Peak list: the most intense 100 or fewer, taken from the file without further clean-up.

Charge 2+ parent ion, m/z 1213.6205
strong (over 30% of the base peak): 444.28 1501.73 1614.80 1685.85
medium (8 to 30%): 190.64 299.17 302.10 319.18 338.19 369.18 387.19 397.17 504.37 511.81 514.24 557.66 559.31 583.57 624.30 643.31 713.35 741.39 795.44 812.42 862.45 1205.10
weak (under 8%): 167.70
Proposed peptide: EDGIVAGVALADMIFEHVDPSLK
ID confidence: 90%
Other possibilities: none found
Mods: none
Explained intensity: 72%
Cleavages seen: 8 of 22
Explained peaks: 299.17 is int. AGVA | 302.10 is b3 | 397.17 is b4-H2O | 444.28 is y4 | 514.24 is b5 | 559.31 is y5 | 624.30 is b7-H2O | 741.39 is b8 | 795.44 is y7 | 812.42 is b9 | 1205.10 is p-NH3 2+ | 1501.73 is y13 | 1614.80 is y14 | 1685.85 is y15

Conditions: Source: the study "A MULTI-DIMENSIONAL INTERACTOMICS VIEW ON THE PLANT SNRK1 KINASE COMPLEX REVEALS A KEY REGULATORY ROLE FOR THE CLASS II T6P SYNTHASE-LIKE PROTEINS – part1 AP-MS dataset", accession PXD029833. The sample under study is from Arabidopsis thaliana. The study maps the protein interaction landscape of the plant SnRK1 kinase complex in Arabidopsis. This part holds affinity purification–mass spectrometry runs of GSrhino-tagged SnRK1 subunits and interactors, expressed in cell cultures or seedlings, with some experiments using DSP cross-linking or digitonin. The peptides result from digestion with trypsin.